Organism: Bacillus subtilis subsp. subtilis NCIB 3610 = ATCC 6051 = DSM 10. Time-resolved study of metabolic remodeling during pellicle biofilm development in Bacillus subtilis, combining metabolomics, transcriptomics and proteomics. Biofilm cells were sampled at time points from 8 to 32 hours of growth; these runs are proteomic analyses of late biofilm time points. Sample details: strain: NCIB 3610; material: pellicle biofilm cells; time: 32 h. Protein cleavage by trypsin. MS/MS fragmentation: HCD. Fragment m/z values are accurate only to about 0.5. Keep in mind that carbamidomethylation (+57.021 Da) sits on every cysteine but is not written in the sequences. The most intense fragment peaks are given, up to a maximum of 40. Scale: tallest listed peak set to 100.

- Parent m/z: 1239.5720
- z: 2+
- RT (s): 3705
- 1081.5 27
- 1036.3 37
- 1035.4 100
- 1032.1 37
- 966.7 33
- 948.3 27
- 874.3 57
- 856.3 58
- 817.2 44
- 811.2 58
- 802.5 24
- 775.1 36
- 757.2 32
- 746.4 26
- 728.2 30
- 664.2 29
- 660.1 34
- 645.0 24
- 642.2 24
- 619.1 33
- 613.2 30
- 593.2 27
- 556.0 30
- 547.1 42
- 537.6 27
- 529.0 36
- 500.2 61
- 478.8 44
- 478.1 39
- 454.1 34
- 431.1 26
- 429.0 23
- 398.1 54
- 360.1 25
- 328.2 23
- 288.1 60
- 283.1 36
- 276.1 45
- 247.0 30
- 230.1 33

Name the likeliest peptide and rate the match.
GATADMLDVLDQNVSHFADMAEK (confident)

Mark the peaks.
y2: 276.1
y4: 478.1
y5: 593.2
y6: 664.2
y7: 811.2
y8: 948.3
y9: 1035.4
y13^2: 746.4
y18^2: 1032.1
b3: 230.1
b6: 547.1
b7: 660.1
b8: 775.1
b9: 874.3
b4-H2O: 283.1
b5-H2O: 398.1
b6-H2O: 529.0
b7-H2O: 642.2
b8-H2O: 757.2
b9-H2O: 856.3
y9+i: 1036.3

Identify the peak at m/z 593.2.
It is y5 at m/z 593.2: the last 5 residues (DMAEK), charge 1+.

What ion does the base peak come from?
The peak at m/z 1035.4 is the ion y9, which here means the last 9 residues (SHFADMAEK), charge 1+.

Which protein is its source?
Glycerate kinase (glxK, P42100), residues 213 to 235.